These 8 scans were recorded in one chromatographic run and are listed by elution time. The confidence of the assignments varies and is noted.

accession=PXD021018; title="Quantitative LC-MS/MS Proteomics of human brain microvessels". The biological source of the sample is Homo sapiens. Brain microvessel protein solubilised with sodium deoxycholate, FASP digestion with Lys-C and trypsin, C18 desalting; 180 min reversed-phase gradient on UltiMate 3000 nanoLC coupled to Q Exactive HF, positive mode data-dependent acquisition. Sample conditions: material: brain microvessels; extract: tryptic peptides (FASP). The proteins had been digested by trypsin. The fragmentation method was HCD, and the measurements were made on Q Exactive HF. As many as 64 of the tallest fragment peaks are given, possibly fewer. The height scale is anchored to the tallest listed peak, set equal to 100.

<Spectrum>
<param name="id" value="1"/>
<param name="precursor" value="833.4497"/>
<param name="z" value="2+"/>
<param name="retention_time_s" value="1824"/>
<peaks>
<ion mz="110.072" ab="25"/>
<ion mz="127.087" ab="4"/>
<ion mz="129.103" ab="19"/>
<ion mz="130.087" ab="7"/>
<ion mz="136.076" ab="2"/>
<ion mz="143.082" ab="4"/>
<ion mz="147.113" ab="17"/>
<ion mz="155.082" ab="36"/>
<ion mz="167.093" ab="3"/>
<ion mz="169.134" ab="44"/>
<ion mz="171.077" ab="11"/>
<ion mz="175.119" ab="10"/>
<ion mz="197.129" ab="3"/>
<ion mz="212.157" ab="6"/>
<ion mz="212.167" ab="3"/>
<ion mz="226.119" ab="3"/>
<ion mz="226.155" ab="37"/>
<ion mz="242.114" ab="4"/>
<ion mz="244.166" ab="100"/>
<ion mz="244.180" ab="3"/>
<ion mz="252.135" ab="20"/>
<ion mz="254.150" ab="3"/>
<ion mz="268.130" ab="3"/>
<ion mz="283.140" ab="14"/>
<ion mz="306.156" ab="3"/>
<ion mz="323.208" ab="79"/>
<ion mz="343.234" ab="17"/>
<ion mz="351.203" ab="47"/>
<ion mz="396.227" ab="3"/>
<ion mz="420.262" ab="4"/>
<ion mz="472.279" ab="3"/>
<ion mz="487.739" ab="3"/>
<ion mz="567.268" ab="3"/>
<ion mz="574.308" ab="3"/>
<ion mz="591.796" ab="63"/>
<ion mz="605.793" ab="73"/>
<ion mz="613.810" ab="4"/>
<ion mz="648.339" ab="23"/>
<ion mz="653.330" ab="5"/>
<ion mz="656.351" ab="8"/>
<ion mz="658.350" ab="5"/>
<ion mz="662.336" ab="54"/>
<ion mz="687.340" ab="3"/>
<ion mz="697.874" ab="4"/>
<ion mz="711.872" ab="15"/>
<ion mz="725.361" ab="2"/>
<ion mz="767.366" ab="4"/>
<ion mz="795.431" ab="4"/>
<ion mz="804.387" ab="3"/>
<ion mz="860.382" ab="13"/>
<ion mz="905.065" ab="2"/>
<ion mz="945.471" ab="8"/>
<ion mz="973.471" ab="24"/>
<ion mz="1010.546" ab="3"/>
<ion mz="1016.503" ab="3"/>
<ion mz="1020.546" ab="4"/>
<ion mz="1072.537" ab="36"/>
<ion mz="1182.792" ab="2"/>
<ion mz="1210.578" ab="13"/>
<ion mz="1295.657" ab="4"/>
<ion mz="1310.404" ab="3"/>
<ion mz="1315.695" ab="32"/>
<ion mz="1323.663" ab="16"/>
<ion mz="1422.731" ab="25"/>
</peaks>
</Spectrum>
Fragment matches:
147.113 y1
244.166 y2
343.234 y3
1010.546 y9
574.308 y10^2
1315.695 y12
658.350 y12^2
155.082 b2
252.135 b3
351.203 b4
656.351 b7
1016.503 b10
1210.578 b12
605.793 b12^2
1323.663 b13
662.336 b13^2
1422.731 b14
711.872 b14^2
129.103 y1-H2O
130.087 y1-NH3
226.155 y2-H2O
653.330 b13-H2O^2
127.087 a2
323.208 a4
169.134 internal-PV-CO
197.129 internal-PV
254.150 internal-GPV
306.156 internal-PAH
110.072 immonium H
Plausible peptides:
- PGPVPAHSLC[Carbamidomethyl]GHLVPK - almost certain
Error: +1.7 ppm

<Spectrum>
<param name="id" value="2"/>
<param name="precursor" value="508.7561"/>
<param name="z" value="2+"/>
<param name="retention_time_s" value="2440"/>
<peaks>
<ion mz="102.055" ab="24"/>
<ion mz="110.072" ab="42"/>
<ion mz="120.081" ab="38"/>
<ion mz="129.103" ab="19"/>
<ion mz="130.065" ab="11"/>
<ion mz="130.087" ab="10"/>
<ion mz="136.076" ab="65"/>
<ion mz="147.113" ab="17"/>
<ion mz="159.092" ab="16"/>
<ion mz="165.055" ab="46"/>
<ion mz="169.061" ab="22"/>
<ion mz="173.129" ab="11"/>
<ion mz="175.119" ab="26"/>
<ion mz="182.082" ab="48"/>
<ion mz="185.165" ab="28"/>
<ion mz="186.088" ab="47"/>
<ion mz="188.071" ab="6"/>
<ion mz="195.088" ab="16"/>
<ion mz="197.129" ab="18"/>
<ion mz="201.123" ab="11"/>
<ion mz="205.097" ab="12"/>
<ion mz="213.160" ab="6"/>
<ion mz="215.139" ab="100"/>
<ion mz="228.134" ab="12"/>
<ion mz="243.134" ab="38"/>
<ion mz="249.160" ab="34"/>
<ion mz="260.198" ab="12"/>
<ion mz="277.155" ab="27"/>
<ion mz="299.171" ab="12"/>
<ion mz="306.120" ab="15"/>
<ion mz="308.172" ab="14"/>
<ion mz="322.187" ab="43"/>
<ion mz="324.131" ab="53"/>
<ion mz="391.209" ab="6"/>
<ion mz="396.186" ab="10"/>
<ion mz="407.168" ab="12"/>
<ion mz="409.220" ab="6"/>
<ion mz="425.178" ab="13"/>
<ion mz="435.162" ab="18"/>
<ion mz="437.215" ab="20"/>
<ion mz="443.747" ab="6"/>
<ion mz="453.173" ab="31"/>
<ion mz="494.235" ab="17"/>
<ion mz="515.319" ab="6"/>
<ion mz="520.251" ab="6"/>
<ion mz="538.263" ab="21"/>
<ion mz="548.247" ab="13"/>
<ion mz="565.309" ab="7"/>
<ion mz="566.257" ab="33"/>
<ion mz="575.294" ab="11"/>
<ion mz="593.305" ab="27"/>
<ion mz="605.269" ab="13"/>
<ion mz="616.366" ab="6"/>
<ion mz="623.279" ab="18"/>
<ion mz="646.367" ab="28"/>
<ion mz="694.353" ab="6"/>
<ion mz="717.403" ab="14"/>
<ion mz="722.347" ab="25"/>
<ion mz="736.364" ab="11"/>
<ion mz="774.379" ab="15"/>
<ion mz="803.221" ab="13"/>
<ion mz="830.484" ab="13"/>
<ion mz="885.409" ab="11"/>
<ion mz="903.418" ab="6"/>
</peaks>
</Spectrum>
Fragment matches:
182.082 y1
774.379 y7
903.418 y8
243.134 b2
566.257 b5
736.364 b7
885.409 y8-H2O
548.247 b5-H2O
215.139 a2
538.263 a5
306.120 internal-EGH-H2O
308.172 internal-GHI
324.131 internal-EGH
437.215 internal-EGHI
453.173 internal-EEGH
102.055 immonium E
110.072 immonium H
136.076 immonium Y
Plausible peptides:
- IEEGHIGVY - almost certain
Error: +0.2 ppm; Cleavage: one end was not made by the enzyme

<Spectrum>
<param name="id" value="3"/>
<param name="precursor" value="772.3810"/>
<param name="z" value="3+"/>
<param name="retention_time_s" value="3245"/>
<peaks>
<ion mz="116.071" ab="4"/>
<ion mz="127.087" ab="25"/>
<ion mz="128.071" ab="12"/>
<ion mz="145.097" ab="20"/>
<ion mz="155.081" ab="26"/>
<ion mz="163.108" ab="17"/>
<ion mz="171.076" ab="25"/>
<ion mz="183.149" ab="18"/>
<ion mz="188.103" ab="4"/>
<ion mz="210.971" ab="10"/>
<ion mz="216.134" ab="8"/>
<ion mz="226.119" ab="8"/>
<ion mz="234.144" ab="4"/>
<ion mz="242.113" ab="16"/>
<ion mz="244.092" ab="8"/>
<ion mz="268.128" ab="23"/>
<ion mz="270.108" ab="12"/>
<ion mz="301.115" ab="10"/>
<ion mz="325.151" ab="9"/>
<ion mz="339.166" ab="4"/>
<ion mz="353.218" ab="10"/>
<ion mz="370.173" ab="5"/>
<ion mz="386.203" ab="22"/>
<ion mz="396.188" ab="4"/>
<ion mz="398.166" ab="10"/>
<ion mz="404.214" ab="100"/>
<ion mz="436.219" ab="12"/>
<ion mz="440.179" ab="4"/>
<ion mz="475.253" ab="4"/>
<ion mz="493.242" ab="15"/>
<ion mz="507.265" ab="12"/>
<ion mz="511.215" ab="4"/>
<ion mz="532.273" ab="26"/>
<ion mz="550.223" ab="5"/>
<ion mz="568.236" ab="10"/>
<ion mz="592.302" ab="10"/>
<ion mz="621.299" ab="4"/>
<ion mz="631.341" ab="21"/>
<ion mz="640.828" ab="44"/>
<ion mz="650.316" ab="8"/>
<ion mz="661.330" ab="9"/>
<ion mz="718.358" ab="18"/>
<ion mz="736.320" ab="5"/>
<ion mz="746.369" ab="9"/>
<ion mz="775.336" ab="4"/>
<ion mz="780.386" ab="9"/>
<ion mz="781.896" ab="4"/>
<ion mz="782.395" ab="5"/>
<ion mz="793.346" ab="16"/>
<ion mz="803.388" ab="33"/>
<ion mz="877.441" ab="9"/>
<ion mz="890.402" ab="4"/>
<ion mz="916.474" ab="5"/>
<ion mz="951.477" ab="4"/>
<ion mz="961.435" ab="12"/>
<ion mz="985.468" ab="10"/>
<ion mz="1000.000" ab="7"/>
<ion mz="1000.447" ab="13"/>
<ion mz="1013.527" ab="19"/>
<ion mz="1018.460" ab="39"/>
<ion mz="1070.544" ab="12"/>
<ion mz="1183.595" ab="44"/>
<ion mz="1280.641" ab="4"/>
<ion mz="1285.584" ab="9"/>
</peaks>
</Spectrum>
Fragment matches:
404.214 y4
746.369 y7
916.474 y9
1013.527 y10
507.265 y10^2
155.081 b2
268.128 b3
325.151 b4
386.203 y4-H2O
1285.584 b14-NH3
127.087 a2
Plausible peptides:
- GPP[Oxidation]GP[Oxidation]P[Oxidation]GPP[Oxidation]GEQGLPGLEGREGAK - less likely
- GPP[Oxidation]GPP[Oxidation]GP[Oxidation]P[Oxidation]GEQGLPGLEGREGAK - less likely

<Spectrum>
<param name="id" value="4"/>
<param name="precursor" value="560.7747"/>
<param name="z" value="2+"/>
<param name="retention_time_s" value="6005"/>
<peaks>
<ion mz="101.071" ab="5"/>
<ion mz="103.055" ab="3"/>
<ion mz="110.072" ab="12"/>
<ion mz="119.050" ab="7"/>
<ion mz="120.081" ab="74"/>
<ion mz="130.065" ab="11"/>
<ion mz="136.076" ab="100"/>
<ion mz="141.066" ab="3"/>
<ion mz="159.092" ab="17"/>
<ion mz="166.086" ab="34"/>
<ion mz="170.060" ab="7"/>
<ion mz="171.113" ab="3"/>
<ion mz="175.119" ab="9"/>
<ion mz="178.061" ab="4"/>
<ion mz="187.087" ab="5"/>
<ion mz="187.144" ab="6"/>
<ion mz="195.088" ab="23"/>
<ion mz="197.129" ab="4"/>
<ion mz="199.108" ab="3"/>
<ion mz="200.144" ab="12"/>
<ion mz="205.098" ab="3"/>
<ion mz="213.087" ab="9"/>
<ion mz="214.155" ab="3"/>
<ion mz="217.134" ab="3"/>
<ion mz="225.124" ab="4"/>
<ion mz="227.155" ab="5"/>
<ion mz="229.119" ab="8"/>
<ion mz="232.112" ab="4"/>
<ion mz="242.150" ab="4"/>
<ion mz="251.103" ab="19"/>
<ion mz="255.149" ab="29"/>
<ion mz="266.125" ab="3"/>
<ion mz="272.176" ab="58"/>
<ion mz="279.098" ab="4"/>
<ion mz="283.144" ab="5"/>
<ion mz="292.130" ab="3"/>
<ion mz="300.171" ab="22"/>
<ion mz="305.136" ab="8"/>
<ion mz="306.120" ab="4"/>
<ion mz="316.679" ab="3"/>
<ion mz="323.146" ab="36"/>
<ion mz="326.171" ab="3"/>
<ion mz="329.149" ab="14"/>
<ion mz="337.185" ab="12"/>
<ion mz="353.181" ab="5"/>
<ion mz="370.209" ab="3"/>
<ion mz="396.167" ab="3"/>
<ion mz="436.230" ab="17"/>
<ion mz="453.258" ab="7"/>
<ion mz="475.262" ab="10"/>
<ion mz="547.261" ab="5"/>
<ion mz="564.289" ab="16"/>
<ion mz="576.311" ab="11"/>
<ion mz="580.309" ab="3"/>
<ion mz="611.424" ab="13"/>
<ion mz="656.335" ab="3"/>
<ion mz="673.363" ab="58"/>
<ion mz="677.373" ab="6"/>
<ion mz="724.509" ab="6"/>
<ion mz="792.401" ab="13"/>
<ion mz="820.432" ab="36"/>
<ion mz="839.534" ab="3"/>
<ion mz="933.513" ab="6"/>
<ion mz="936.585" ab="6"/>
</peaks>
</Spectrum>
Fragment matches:
166.086 y1
329.149 y2
195.088 b2
323.146 b3
436.230 b4
564.289 b5
677.373 b6
792.401 b7
305.136 b3-H2O
306.120 b3-NH3
547.261 b5-NH3
214.155 internal-QL-CO
229.119 internal-LD
242.150 internal-QL
251.103 internal-DY-CO
266.125 internal-HQ
279.098 internal-DY
370.209 internal-QLQ
101.071 immonium Q
110.072 immonium H
120.081 immonium F
136.076 immonium Y
Plausible peptides:
- GHQLQLDYF - almost certain
Error: -0.1 ppm; Cleavage: one end was not made by the enzyme

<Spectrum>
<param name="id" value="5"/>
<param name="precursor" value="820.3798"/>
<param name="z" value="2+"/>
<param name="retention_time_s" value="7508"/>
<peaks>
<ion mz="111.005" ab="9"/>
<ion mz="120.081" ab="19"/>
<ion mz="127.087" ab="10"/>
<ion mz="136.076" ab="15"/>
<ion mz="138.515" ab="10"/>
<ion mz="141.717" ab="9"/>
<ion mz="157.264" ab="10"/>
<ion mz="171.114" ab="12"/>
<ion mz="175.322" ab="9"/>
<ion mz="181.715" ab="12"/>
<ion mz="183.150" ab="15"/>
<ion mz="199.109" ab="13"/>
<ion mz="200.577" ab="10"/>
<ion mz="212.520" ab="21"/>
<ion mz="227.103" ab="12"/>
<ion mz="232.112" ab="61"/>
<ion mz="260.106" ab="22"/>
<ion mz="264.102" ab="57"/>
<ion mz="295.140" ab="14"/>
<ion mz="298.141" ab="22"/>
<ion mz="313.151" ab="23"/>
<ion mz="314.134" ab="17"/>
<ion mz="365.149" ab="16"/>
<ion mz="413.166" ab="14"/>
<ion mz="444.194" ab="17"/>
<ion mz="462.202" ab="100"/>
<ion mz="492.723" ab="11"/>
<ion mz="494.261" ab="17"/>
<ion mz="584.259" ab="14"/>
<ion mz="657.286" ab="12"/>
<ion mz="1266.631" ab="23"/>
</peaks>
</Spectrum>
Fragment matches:
264.102 y2
365.149 y3
462.202 y4
584.259 b5
444.194 y4-H2O
295.140 internal-PTN-H2O
298.141 internal-PEA
313.151 internal-PTN
494.261 internal-PEAPV
Plausible peptides:
- DPLEETPEAPVPTNM - highly likely
Error: +0.2 ppm; Cleavage: one end was not made by the enzyme

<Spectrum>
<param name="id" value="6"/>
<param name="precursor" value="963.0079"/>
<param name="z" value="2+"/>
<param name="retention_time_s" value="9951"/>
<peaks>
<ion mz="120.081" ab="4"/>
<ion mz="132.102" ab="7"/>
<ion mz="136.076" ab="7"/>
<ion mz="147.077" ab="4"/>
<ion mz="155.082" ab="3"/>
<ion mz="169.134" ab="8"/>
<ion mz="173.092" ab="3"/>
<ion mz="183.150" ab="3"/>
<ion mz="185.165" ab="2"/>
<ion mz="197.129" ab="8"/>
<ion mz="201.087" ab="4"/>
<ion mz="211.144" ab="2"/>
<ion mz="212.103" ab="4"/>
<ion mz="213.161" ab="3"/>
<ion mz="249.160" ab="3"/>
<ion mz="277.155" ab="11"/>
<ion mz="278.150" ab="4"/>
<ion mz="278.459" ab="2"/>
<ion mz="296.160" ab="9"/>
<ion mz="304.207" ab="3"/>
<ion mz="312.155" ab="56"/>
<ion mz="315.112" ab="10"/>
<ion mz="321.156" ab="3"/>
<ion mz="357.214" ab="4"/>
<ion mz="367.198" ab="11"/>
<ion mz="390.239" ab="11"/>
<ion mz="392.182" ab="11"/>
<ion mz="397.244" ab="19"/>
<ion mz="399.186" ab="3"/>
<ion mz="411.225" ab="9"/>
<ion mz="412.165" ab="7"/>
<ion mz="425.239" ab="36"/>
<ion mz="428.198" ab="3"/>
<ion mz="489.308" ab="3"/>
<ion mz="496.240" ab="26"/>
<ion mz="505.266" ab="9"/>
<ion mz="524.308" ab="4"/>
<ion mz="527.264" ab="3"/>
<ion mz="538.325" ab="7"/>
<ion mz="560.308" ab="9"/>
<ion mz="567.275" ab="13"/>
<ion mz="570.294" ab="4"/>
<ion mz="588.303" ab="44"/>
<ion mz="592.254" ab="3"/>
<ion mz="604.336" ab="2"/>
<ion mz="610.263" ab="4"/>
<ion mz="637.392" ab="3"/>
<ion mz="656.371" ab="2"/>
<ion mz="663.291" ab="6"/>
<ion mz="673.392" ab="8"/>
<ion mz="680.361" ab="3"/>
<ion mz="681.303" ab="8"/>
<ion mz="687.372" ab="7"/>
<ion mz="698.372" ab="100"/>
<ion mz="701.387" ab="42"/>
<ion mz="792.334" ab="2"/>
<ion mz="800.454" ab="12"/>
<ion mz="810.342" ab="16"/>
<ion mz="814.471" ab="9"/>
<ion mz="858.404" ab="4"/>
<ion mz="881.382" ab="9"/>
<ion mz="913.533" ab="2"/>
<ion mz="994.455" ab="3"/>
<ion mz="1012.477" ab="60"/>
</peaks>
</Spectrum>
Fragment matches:
132.102 y1
698.372 y7
858.404 y8
1012.477 y10
213.161 b2
524.308 b5
637.392 b6
800.454 b7
913.533 b8
680.361 y7-H2O
185.165 a2
278.150 internal-PPT-H2O
296.160 internal-PPT
312.155 internal-PVD
315.112 internal-PGC[Carbamidomethyl]
367.198 internal-PPTA
390.239 internal-IYI
392.182 internal-DIY
399.186 internal-PTAE
411.225 internal-VPVD
412.165 internal-PGC[Carbamidomethyl]P
425.239 internal-PVDI
428.198 internal-IPGC[Carbamidomethyl]
496.240 internal-PPTAE
505.266 internal-DIYI
567.275 internal-PPTAEA
588.303 internal-PVDIY
610.263 internal-PGC[Carbamidomethyl]PPT
701.387 internal-PVDIYI
136.076 immonium Y
Plausible peptides:
- IVPVDIYIPGC[Carbamidomethyl]PPTAEAL - highly likely
Error: -0.2 ppm; Cleavage: one end was not made by the enzyme

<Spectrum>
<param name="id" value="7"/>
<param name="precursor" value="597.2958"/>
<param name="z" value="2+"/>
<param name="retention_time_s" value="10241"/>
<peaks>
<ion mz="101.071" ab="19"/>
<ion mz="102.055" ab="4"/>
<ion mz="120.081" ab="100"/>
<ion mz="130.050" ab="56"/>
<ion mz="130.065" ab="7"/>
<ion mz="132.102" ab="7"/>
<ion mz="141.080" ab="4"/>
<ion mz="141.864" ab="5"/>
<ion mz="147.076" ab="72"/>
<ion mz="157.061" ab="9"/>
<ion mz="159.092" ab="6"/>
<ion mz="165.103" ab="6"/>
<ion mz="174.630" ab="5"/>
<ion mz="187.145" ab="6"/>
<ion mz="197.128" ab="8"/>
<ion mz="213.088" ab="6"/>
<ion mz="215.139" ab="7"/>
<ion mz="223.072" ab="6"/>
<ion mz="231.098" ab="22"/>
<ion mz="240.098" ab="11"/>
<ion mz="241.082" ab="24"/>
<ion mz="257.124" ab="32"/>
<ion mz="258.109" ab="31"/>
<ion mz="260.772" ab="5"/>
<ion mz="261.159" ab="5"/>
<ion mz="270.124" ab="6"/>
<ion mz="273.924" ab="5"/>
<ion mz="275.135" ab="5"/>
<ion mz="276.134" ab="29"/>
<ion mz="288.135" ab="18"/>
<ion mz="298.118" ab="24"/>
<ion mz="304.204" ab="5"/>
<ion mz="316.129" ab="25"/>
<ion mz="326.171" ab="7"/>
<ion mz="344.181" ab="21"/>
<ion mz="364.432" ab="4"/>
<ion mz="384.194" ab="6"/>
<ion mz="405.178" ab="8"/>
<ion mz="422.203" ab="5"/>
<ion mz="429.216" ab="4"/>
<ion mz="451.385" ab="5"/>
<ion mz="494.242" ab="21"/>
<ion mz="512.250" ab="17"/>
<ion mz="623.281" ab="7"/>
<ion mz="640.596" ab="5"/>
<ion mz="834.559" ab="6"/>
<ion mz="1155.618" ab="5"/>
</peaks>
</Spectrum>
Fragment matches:
147.076 y1
275.135 y2
422.203 y3
316.129 b2
429.216 b3
130.050 y1-NH3
257.124 y2-H2O
258.109 y2-NH3
405.178 y3-NH3
298.118 b2-H2O
512.250 b4-H2O
102.055 a1
288.135 a2
187.145 internal-LT-CO
197.128 internal-LT-H2O
213.088 internal-TE-H2O
215.139 internal-LT
231.098 internal-TE
261.159 internal-LF
276.134 internal-FQ
326.171 internal-LTE-H2O
344.181 internal-LTE
101.071 immonium Q
120.081 immonium F
159.092 immonium W
Plausible peptides:
- EWLTELFQQ - almost certain
Error: +0.5 ppm; Cleavage: one end was not made by the enzyme

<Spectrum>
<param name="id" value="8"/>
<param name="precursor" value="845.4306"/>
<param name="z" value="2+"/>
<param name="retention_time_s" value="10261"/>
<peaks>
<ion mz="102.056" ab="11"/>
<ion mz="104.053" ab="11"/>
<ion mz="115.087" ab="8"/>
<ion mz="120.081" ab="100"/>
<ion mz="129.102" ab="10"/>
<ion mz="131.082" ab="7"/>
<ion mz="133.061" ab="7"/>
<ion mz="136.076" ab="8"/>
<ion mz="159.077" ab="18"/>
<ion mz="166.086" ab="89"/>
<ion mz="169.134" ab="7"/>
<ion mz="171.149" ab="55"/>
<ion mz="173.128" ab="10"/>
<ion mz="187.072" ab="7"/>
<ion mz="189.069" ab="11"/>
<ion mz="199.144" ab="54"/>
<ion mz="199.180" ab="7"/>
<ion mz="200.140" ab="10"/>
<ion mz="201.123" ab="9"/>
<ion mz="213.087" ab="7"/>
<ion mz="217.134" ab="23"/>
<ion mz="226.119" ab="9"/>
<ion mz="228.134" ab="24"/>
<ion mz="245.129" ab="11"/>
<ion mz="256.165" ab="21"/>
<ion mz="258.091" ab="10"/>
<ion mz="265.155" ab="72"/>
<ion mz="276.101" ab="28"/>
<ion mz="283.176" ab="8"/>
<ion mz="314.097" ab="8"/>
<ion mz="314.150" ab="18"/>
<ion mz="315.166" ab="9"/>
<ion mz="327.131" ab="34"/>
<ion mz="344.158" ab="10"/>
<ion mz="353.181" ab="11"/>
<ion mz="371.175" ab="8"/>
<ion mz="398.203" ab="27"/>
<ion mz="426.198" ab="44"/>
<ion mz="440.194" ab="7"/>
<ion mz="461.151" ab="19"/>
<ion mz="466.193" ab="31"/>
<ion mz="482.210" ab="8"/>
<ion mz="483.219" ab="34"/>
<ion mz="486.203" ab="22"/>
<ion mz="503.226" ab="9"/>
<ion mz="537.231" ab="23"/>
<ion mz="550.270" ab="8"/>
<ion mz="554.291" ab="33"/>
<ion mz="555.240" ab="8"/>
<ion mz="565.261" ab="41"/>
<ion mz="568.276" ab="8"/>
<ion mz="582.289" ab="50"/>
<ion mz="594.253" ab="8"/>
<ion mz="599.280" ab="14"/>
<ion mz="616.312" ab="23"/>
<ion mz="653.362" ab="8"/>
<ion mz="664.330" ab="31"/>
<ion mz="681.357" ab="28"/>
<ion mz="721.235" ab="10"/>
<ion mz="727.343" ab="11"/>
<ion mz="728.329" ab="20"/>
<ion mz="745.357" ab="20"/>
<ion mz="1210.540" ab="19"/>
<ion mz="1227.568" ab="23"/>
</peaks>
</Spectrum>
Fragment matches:
166.086 y1
265.155 y2
189.069 b2
276.101 b3
503.226 b5
616.312 b6
745.357 b7
1227.568 b12
258.091 b3-H2O
371.175 b4-H2O
486.203 b5-NH3
599.280 b6-NH3
727.343 b7-H2O
728.329 b7-NH3
1210.540 b12-NH3
256.165 internal-VGV
315.166 internal-SLN
327.131 internal-PDN
426.198 internal-PDNV
483.219 internal-PDNVG
582.289 internal-PDNVGV
102.056 immonium E
104.053 immonium M
120.081 immonium F
Plausible peptides:
- GMSLNLEPDNVGVVVF - almost certain
Error: +1.4 ppm; Cleavage: one end was not made by the enzyme